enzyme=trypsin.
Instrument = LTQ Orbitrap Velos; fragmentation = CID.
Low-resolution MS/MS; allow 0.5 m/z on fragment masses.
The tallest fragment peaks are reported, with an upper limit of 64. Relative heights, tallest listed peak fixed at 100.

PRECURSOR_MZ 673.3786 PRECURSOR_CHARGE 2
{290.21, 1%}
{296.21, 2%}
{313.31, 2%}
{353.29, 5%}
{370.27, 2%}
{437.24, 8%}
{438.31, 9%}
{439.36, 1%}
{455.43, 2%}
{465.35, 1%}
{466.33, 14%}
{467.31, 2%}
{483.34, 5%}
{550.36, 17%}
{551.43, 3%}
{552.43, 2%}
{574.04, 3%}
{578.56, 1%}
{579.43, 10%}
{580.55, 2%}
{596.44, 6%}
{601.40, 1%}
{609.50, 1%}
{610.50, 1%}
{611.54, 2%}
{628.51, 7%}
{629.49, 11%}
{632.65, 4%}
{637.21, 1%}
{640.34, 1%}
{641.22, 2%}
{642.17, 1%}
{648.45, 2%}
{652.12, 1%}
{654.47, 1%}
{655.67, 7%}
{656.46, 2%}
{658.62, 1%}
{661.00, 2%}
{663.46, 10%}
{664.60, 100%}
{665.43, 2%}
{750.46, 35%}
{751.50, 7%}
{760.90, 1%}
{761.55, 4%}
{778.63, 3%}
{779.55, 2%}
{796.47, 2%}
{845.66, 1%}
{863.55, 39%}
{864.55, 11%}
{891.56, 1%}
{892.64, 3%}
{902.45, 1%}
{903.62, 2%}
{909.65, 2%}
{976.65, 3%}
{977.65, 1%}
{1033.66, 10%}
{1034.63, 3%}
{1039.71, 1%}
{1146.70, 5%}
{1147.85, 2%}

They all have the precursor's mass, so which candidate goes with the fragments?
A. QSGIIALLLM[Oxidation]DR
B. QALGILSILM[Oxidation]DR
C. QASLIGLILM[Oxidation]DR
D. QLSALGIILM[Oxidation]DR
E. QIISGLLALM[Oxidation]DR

QALGILSILM[Oxidation]DR, labeled B. Matching the b and y ions to the spectrum gives 7 for A, 17 for B, 9 for C, 8 for D and 7 for E.

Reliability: 99%
Fragment ions: 296.21 (b3-NH3), 313.31 (b3), 353.29 (b4-NH3), 370.27 (b4), 437.24 (y3), 466.33 (b5-NH3), 467.31 (b5-NH3+i), 483.34 (b5), 550.36 (y4), 551.43 (y4+i), 574.04 (y10(2+)), 579.43 (b6-NH3), 580.55 (b6-NH3+i), 596.44 (b6), 663.46 (y5), 664.60 (prec-H2O(2+)), 750.46 (y6), 751.50 (y6+i), 778.63 (b8-H2O), 796.47 (b8), 863.55 (y7), 864.55 (y7+i), 892.64 (b9-NH3), 909.65 (b9), 976.65 (y8), 977.65 (y8+i), 1033.66 (y9), 1034.63 (y9+i), 1146.70 (y10), 1147.85 (y10+i)